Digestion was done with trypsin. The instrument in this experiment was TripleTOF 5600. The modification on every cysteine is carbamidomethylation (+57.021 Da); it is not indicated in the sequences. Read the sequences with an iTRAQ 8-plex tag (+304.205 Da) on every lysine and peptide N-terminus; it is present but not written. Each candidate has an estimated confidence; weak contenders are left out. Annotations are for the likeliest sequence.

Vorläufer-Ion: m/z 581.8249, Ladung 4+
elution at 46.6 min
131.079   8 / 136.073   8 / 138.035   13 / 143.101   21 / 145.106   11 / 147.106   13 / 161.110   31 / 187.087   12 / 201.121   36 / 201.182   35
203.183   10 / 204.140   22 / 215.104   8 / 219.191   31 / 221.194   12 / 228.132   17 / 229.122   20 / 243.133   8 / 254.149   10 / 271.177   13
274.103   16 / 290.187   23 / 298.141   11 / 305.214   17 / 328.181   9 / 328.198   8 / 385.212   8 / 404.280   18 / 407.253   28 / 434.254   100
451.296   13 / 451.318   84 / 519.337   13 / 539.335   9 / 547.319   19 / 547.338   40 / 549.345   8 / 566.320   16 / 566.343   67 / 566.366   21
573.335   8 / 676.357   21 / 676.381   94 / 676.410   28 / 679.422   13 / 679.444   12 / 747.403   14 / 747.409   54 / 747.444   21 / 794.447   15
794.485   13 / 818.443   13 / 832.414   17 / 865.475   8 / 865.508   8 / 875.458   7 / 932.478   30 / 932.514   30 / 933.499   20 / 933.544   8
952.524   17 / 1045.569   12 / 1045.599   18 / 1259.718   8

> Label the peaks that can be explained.
451.318 is y1 +K | 566.343 is y2 +D | 679.422 is y3 +L | 794.447 is y4 +D | 865.508 is y5 +A | 952.524 is y6 +S | 434.254 is b1 +E | 547.338 is b2 +L | 676.381 is b3 +E | 747.409 is b4 +A | 818.443 is b5 +A | 932.514 is b7 +GG | 1045.569 is b8 +L | 519.337 is a2 | 201.121 is LS internal | 215.104 is VD internal | 228.132 is GGL internal | 243.133 is LE internal | 274.103 is SAD internal | 305.214 is cleaved tag

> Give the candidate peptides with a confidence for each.
ELEAAGGLVDLSADLDK
How sure: secure, 99%